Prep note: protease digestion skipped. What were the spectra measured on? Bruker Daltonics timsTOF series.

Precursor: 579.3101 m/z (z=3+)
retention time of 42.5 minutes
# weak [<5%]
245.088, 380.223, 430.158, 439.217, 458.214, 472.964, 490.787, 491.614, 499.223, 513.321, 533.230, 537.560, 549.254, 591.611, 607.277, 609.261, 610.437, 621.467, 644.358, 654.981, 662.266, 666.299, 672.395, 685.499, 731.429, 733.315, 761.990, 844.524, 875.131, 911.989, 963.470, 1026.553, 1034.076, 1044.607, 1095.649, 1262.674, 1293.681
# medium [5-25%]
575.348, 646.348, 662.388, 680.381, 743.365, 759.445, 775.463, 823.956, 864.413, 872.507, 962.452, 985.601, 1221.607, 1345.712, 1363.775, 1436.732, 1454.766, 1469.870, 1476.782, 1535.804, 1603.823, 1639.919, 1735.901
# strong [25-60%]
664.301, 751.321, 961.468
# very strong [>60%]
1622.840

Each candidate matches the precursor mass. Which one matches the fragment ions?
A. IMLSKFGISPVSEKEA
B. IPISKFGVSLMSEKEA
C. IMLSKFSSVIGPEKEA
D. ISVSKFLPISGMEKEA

D, which is ISVSKFLPISGMEKEA. Counting the matched b and y ions gives 4 for A, 3 for B, 5 for C and 15 for D.

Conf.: 0.99
Peak annotations:
ion	m/z
y(15)	1622.840
y(7)	751.321
y(9)	961.468
y(6)	664.301
b(7)	775.463
b(8)	872.507
y(14)	1535.804
b(14)++	759.445
b(6)	662.388
y(8)	864.413
b(9)	985.601
y(11)	1221.607
y(13)	1436.732
prec	1735.901
b(15)++	823.956
y(7)-H2O	733.315
y(5)	607.277
y(4)-H2O	458.214
a(8)	844.524
b(6)-H2O	644.358